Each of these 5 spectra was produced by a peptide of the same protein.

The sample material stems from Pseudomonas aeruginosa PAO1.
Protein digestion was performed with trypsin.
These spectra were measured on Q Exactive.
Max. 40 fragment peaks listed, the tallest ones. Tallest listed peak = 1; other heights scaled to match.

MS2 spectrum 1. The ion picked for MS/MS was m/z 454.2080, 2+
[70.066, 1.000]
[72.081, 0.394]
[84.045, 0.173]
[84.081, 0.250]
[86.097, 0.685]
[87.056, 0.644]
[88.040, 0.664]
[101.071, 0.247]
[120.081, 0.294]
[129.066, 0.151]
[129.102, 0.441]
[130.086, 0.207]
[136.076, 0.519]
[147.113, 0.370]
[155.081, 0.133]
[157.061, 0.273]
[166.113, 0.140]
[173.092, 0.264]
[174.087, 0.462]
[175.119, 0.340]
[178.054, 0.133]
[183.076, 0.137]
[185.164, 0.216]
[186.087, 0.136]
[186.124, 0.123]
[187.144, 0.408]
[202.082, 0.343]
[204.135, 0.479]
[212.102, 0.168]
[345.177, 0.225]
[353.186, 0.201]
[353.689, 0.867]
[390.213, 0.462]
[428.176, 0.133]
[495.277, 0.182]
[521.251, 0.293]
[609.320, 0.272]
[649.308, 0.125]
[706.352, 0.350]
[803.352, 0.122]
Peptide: NSGQMWGK (high)
Fragment ions: y1 147.11, y2 204.14, y3 390.21, y4 521.25, y5 649.31, b2 202.08, y1-H2O 129.10, y1-NH3 130.09, y2-H2O 186.12, a1 87.06, a2 174.09, immonium Q-NH3 84.05, immonium K-NH3 84.08, immonium Q 101.07

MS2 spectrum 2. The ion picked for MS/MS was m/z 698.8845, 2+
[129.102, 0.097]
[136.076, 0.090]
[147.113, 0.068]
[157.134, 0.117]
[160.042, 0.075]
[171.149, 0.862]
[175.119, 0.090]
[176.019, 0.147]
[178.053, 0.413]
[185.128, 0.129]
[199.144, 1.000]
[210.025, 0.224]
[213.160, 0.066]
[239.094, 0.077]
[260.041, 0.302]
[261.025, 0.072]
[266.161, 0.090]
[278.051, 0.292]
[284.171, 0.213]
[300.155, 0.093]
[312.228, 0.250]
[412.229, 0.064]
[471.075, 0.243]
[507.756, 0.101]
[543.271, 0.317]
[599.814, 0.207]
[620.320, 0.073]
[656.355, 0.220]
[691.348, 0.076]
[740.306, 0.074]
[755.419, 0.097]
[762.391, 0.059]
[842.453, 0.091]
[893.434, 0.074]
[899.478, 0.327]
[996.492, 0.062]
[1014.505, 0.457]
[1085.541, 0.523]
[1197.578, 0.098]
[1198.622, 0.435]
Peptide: VVLADGSVLMQHK (high)
Fragment ions: y1 147.11, y2 284.17, y3 412.23, y4 543.27, y5 656.36, y6 755.42, y7 842.45, y8 899.48, y9 1014.51, y9++ 507.76, y10 1085.54, y11 1198.62, y11++ 599.81, b2 199.14, b3 312.23, y1-H2O 129.10, y2-H2O 266.16, y9-H2O 996.49, a2 171.15, internal LA-CO 157.13, internal LA 185.13, internal VL 213.16, internal LAD 300.16

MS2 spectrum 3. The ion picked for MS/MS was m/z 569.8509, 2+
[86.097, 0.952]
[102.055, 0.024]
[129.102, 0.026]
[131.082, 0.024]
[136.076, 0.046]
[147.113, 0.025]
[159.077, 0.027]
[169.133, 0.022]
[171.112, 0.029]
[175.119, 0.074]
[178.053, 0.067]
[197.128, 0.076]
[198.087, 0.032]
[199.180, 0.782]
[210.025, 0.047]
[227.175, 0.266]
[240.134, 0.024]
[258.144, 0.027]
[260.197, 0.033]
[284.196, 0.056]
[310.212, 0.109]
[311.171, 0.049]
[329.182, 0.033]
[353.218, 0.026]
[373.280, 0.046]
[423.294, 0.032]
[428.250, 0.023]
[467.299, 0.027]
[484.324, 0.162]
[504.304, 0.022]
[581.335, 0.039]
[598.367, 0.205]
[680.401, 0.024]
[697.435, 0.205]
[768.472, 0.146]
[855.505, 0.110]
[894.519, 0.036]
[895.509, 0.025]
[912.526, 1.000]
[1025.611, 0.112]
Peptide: ILGSAVNPVLR (high)
Fragment ions: y1 175.12, y4 484.32, y5 598.37, y6 697.44, y7 768.47, y8 855.51, y9 912.53, y10 1025.61, b2 227.18, b3 284.20, y4-NH3 467.30, y5-NH3 581.34, y9-H2O 894.52, y10-H2O++ 504.30, b4-H2O 353.22, a2 199.18, internal SA-CO 131.08, internal SA 159.08, internal PV-CO 169.13, internal LG 171.11, internal PV 197.13, internal LGS-H2O 240.13, internal LGS 258.14, internal PVL 310.21, internal VNP 311.17, internal LGSA 329.18, immonium L/I 86.10

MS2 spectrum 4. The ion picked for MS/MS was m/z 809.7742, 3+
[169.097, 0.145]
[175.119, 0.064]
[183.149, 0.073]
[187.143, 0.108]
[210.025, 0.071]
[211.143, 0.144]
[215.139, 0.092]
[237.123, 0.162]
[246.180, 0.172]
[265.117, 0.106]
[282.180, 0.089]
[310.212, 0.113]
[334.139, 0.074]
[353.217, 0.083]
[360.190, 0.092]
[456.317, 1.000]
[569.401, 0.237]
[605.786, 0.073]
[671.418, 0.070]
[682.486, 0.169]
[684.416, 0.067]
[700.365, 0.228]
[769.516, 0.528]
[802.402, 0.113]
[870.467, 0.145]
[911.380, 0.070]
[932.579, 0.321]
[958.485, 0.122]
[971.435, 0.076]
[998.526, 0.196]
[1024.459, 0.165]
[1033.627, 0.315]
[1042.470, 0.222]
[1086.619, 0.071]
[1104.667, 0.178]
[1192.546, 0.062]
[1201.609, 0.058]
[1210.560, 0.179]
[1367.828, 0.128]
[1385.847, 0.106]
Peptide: ITYTFTDEAPALATYSLLPIVK (high)
Fragment ions: y2 246.18, y4 456.32, y5 569.40, y6 682.49, y7 769.52, y8 932.58, y9 1033.63, y10 1104.67, y13 1385.85, b2 215.14, b8 971.44, b9 1042.47, b11 1210.56, y13-H2O 1367.83, y13-H2O++ 684.42, b3-H2O 360.19, b9-H2O 1024.46, b11-H2O 1192.55, a2 187.14, internal AP 169.10, internal LP-CO 183.15, internal LP 211.14, internal TY-CO 237.12, internal TY 265.12, internal PAL 282.18, internal PIV 310.21, internal APAL 353.22

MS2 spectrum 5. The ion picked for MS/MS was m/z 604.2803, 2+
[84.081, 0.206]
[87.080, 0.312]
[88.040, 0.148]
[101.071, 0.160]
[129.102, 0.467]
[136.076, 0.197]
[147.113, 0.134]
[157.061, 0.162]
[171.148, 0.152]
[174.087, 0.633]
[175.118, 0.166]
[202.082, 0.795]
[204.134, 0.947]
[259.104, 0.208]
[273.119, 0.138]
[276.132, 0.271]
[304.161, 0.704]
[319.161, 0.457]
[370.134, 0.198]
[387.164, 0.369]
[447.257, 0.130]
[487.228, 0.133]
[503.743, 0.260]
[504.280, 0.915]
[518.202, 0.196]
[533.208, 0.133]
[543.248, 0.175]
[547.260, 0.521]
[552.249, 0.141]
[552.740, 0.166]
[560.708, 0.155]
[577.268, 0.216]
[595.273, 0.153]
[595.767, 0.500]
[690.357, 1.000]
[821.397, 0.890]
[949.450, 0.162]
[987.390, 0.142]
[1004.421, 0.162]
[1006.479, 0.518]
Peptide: NSGQMWGKDGK (high)
Fragment ions: y1 147.11, y2 204.13, y3 319.16, y4 447.26, y5 504.28, y6 690.36, y7 821.40, y8 949.45, y9 1006.48, y9++ 503.74, y10++ 547.26, b2 202.08, b3 259.10, b4 387.16, b5 518.20, b9 1004.42, y1-H2O 129.10, b4-NH3 370.13, b9-NH3 987.39, a2 174.09, parent-H2O++ 595.27, parent-NH3++ 595.77, internal SGQ 273.12, internal WGKD 487.23, immonium K-NH3 84.08, immonium D 88.04, immonium Q 101.07

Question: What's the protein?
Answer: Isocitrate dehydrogenase [NADP] (idh, Q9I0L4).

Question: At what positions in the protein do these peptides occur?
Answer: ITYTFTDEAPALATYSLLPIVK (7-28), ILGSAVNPVLR (130-140), NSGQMWGK (359-366), NSGQMWGKDGK (359-369), VVLADGSVLMQHK (437-449).

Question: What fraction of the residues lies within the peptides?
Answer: 57 of 741 residues, which is 8%.